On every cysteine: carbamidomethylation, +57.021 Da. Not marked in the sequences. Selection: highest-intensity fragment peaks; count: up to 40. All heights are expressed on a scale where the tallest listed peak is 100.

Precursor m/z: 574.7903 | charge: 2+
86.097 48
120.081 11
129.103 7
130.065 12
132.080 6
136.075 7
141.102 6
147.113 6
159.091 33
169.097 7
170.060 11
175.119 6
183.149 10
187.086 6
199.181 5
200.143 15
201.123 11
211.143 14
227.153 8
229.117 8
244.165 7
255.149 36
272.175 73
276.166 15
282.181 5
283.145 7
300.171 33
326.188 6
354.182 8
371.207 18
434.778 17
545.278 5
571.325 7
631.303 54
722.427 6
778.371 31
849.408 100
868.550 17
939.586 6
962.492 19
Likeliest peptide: WLAFPEETR
Estimated confidence: 99%
Monoisotopic mass: 1147.5662 Da
Error: -0.1 ppm
Share of listed intensity explained: 62%
Bonds covered: 6 of 8
Protein's organism: Nezara viridula
Annotation:
mz,ion
175.119,y1
276.166,y2
631.303,y5
778.371,y6
849.408,y7
962.492,y8
300.171,b2
371.207,b3
272.175,a2
86.097,imm L/I
120.081,imm F
159.091,imm W

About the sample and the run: The analysed material came from Nezara viridula. Sample conditions: material: salivary glands; sex and stage: mature female; extract: soluble protein extract, trypsin digest. Enzyme used for proteolysis: trypsin. These spectra were measured on Q Exactive Plus.